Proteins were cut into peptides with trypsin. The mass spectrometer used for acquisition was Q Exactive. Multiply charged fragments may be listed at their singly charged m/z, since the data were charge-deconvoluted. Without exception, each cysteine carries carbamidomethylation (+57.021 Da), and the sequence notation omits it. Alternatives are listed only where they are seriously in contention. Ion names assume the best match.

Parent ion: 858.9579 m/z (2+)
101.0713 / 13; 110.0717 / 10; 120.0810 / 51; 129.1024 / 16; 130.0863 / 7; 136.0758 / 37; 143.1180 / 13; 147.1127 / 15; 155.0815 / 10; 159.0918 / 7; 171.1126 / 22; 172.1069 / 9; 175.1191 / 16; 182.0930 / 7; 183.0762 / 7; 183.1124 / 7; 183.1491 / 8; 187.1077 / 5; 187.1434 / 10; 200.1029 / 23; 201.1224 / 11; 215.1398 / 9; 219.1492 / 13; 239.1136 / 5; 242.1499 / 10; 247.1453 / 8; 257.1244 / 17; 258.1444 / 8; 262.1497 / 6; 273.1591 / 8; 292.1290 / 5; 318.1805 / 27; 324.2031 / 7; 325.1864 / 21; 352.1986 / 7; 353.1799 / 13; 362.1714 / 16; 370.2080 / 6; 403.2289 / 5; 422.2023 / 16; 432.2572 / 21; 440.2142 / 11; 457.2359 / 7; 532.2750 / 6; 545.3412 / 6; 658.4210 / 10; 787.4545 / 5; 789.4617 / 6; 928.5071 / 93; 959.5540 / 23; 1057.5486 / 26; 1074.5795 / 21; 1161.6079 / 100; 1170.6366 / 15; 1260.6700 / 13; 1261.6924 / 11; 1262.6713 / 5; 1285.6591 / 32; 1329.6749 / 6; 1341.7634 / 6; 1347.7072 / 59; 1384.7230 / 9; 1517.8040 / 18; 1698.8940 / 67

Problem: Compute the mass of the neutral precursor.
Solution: M = (m/z − 1.00728) × 2 = 1715.901 Da.

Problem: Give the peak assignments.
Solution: y1 175.1191, y2 262.1497, y4 432.2572, y5 545.3412, y6 658.4210, y7 787.4545, y9 959.5540, y10 1074.5795, y11 1161.6079, y12 1260.6700, y13 1347.7072, y15 1517.8040, b2 200.1029, b3 257.1244, b4 370.2080, b5 457.2359, b13 1285.6591, y10-NH3 1057.5486, y13-H2O 1329.6749, b2-H2O 182.0930, b2-NH3 183.0762, b3-H2O 239.1136, b4-H2O 352.1986, b4-NH3 353.1799, b5-NH3 440.2142, a1 101.0713, a2 172.1069, int. GL-CO 143.1180, int. GL 171.1126, int. LS-H2O 183.1124, int. SV 187.1077, int. LS 201.1224, int. AGL 242.1499, int. GLS 258.1444

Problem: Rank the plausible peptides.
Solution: QAGLSVSDTAELLGLSR (very strong)

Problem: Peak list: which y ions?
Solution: y1, y2, y4, y5, y6, y7, y9, y10, y11, y12, y13 and y15.

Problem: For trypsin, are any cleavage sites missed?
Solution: Zero.

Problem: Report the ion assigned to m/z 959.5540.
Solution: m/z 959.5540 is due to y9, that is, the last 9 residues (TAELLGLSR), charge 1+.

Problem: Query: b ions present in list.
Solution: b2, b3, b4, b5 and b13.